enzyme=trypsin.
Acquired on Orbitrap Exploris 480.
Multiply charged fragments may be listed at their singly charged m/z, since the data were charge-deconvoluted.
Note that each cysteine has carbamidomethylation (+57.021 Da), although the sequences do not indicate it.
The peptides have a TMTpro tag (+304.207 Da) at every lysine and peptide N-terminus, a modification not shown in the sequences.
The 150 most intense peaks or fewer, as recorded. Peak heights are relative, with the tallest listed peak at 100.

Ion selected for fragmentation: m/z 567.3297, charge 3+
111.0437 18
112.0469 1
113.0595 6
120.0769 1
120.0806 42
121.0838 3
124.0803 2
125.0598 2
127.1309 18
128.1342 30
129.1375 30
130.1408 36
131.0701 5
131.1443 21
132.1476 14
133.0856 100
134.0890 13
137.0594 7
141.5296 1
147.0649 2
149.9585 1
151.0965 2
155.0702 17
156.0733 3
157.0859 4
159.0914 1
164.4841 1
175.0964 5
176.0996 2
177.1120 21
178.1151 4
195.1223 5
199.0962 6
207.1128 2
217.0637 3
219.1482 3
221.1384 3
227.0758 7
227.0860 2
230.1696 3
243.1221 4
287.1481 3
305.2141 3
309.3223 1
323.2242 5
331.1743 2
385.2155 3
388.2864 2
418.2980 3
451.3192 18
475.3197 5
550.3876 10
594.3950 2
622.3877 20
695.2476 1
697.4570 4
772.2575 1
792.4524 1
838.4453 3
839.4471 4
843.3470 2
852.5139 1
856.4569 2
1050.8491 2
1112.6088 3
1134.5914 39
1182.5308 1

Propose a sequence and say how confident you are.
LGFM[+15.9949]SFFVK
Posterior probability: 0.99

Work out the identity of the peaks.
451.3192 y1
550.3876 y2
697.4570 y3
418.2980 b1
475.3197 b2
622.3877 b3
856.4569 b5
792.4524 b5-CH4SO
838.4453 b5-H2O
594.3950 a3
120.0806 immonium F
305.2141 intact tag
127.1309 reporter ion
128.1342 reporter ion
129.1375 reporter ion
130.1408 reporter ion
131.1443 reporter ion
132.1476 reporter ion
121.0838 immonium F isotope

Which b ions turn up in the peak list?
b1, b2, b3 and b5.

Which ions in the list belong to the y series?
y1, y2 and y3.